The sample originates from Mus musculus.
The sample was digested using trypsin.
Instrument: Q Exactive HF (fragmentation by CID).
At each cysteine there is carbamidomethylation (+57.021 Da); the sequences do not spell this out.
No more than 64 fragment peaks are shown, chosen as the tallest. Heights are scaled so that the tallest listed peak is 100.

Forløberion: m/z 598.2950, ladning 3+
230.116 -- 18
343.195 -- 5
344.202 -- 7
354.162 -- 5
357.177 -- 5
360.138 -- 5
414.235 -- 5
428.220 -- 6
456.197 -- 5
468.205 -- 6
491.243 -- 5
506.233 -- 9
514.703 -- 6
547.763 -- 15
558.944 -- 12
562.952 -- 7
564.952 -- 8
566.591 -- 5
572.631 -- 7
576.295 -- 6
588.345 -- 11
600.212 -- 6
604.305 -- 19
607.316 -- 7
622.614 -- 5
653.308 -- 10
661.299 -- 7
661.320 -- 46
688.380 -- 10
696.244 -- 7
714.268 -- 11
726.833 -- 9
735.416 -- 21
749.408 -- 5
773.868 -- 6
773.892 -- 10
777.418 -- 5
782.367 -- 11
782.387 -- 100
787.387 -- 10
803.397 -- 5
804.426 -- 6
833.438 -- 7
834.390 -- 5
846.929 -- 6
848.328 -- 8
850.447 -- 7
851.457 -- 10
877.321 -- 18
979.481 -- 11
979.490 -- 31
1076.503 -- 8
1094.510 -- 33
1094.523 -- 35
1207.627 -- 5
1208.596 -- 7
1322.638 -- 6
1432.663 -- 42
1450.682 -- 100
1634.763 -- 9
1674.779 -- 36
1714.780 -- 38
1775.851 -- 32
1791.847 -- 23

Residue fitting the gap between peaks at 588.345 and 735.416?
Subtraction gives 147.071, which matches the residue mass of phenylalanine (F) (147.068).

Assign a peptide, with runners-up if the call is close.
TQIENIDEDFRDGLK, 0.99

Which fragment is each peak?
y5 at 588.345, y6 +F at 735.416, y7 +D at 850.447, y8 +E at 979.481, y9 +D at 1094.510, y9²⁺ at 547.763, y10²⁺ +I at 604.305, y11²⁺ +N at 661.320, y12 +E at 1450.682, y13²⁺ +I at 782.387, b2 +TQ at 230.116, b3 +I at 343.195, y4-H2O at 414.235, y9-H2O at 1076.503, y12-H2O at 1432.663, y13-NH3²⁺ at 773.868, y14-NH3 at 1674.779, internal-IEN at 357.177